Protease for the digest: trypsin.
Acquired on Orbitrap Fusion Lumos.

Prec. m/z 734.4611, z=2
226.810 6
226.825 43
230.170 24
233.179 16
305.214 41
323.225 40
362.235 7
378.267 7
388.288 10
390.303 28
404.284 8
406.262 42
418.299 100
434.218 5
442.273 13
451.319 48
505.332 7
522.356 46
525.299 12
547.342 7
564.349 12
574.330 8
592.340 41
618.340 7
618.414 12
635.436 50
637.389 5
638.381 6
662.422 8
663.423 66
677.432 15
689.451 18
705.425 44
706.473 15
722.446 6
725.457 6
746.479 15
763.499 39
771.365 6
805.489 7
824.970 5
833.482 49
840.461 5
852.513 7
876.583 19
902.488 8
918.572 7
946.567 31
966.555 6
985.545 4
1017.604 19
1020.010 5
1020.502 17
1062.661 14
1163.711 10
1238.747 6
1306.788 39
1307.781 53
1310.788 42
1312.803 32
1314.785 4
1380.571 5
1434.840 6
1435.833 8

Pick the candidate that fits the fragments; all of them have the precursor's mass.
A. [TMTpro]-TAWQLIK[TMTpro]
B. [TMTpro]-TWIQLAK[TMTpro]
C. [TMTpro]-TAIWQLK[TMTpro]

Answer: B ([TMTpro]-TWIQLAK[TMTpro]). The b and y ions that match come to 4 for A, 12 for B and 4 for C.

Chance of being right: 99%
Annotated peaks: {"305.214": "tag ion", "378.267": "a1", "406.262": "b1", "451.319": "y1", "505.332": "y2-NH3", "522.356": "y2", "564.349": "a2", "574.330": "b2-H2O", "592.340": "b2", "618.414": "y3-NH3", "635.436": "y3", "677.432": "a3", "705.425": "b3", "725.457": "p-H2O++", "746.479": "y4-NH3", "763.499": "y4", "805.489": "a4", "833.482": "b4", "876.583": "y5", "918.572": "a5", "946.567": "b5", "1017.604": "b6", "1062.661": "y6"}